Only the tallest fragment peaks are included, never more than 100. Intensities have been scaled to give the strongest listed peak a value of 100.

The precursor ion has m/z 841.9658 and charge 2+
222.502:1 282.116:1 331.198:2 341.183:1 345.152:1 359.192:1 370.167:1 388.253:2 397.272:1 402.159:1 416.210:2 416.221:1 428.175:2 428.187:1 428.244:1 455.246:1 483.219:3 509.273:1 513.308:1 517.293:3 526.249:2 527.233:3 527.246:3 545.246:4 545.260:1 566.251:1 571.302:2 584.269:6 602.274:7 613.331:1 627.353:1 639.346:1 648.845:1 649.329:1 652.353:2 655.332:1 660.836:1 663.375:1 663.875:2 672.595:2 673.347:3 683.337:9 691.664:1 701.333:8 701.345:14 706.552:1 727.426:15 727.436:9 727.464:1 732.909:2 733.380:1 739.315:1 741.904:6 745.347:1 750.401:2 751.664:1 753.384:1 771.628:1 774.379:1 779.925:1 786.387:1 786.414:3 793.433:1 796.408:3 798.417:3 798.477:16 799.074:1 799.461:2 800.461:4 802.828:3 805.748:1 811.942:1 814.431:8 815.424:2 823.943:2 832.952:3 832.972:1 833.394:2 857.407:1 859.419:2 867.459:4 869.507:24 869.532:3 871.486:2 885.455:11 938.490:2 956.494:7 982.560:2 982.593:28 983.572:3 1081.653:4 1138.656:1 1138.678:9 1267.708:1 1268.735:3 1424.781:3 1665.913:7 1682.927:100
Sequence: VTGTGEGVIAAPLEAVAK, probability 0.99
Calculated monoisotopic mass: 1681.9251 Da | Cleavages seen: 11 of 17 | Protein: Competence/damage-inducible protein A (CA606_01560, A0A290MV74) | Species: Caulobacter vibrioides | Residues whose order the peaks leave open: V1-T2, G3-T4, P12-L13, A15-K18
Peak assignments: y_4 (388.253), y_5 (517.293), y_7 (727.436), y_8 (798.477), y_9 (869.507), y_10 (982.593), y_11 (1081.653), y_12 (1138.678), y_13 (1267.708), y_16^2 (741.904), b_4 (359.192), b_5 (416.210), b_6 (545.260), b_7 (602.274), b_8 (701.345), b_9 (814.431), b_10 (885.455), b_11 (956.494), y_16-18^2 (732.909), y_16-17^2 (733.380), b_4-18 (341.183), b_6-18 (527.246), b_7-18 (584.269), b_8-18 (683.337), b_9-18 (796.408), b_10-18 (867.459), b_11-18 (938.490), a_4 (331.198), a_8 (673.347), parent-18^2 (832.972), parent (1682.927)

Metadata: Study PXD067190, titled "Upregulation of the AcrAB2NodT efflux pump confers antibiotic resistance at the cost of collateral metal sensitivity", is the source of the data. Biological source: Caulobacter vibrioides. The study asks what physiological cost comes from constitutive upregulation of the AcrAB2NodT efflux pump in a Caulobacter vibrioides tipR deletion mutant, which is sensitive to copper and other transition metals. Whole-cell proteomes of exponential-phase cultures, treated with copper for one hour, were analysed by LC-MS/MS. Proteolytic enzyme: trypsin. MS instrument: timsTOF Pro.